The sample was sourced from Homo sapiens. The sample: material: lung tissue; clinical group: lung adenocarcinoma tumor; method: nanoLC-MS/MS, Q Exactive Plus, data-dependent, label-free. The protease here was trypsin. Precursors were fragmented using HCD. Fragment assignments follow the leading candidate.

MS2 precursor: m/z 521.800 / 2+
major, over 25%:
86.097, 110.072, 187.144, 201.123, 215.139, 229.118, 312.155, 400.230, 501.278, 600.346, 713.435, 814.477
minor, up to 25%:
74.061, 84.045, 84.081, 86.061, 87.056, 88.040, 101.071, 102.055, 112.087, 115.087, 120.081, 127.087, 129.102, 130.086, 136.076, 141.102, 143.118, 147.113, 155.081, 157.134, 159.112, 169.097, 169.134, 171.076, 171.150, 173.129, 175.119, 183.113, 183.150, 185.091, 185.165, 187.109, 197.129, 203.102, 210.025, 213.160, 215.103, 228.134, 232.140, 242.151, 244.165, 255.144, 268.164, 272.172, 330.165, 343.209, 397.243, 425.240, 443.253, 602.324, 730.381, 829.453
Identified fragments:
y1+ +R: 175.12
y2+ +P: 272.17
y3+ +A: 343.21
y4+ +G: 400.23
y5+ +T: 501.28
y6+ +V: 600.35
y7+ +I: 713.44
y8+ +T: 814.48
b2+ +N[+0.9840]I: 229.12
b3+ +T: 330.17
b4+ +I: 443.25
y2-NH3+: 255.14
b3-H2O+: 312.16
b4-H2O+: 425.24
a1+: 88.04
a2+: 201.12
AP-CO internal: 141.10
AP internal: 169.10
IV-CO internal: 185.17
IT-CO internal: 187.14
IT-H2O internal: 197.13
IV internal: 213.16
IT internal: 215.14
immonium T: 74.06
immonium L/I: 86.10
immonium R-NH3: 112.09
Possible sequences:
#1 N[+0.9840]ITIVTGAPR - confident
Molecular formula: C45H79N13O15; Calculated mass: 1041.5819 Da; Intensity explained: 69%; Source protein: Integrin alpha-3 (ITGA3, P26006); Taxon: Homo sapiens; Neutral mass: 1041.585 Da